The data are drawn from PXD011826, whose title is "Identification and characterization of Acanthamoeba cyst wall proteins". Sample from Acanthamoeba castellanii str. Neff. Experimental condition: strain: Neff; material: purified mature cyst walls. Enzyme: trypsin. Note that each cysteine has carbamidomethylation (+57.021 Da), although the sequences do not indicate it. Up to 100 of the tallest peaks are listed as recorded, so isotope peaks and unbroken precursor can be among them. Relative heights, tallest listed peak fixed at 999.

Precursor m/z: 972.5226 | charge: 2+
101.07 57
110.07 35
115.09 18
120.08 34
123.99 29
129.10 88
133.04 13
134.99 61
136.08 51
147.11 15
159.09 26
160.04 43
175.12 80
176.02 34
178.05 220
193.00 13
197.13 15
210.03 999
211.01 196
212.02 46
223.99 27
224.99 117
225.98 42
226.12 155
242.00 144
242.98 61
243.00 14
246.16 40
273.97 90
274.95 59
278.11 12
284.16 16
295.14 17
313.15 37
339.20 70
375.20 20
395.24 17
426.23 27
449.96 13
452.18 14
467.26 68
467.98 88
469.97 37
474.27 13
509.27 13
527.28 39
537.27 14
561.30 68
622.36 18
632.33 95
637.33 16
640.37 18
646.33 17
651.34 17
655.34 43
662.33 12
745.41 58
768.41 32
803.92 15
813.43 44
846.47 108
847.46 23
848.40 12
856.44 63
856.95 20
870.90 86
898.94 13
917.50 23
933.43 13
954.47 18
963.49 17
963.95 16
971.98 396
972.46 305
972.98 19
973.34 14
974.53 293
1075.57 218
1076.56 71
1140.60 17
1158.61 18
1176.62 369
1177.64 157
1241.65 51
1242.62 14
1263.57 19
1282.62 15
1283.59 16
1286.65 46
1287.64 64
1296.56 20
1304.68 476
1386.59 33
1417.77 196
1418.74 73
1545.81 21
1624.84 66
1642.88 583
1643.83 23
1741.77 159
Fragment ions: y16 1642.88; y13 1304.68; y12 1176.62; y10 974.53; y11 1075.57; y14 1417.77; int. PQ 226.12; y8 846.47; y6 632.33; y1 175.12; int. PQL 339.20; int. PQLQ 467.26; y5 561.30; y16-H2O 1624.84; y13-NH3 1287.64; y17-H2O^2 856.44; y7 745.41; imm(Q) 101.07; y13-H2O 1286.65; y16-NH3^2 813.43; y2 246.16; b5 527.28; int. SPQ 313.15; b7 768.41; y9 917.50; y15 1545.81; y17-H2O^2+i 856.95; y3 375.20; b6 640.37; b6-H2O 622.36; y12-H2O 1158.61; int. SPQ-H2O 295.14; b3-H2O 284.16; b2-H2O 197.13; b5-H2O 509.27; y4 474.27
Putative peptide: LTSPQLQTTGATIASVEAR
Chance of being right: 0.99
Monoisotopic mass: 1943.0324 Da
Bond coverage: 16 of 18
Source protein: Uncharacterized protein (ACA1_292810, L8HJK7)
Protein positions: 437-455
Observed mass: 1943.031 Da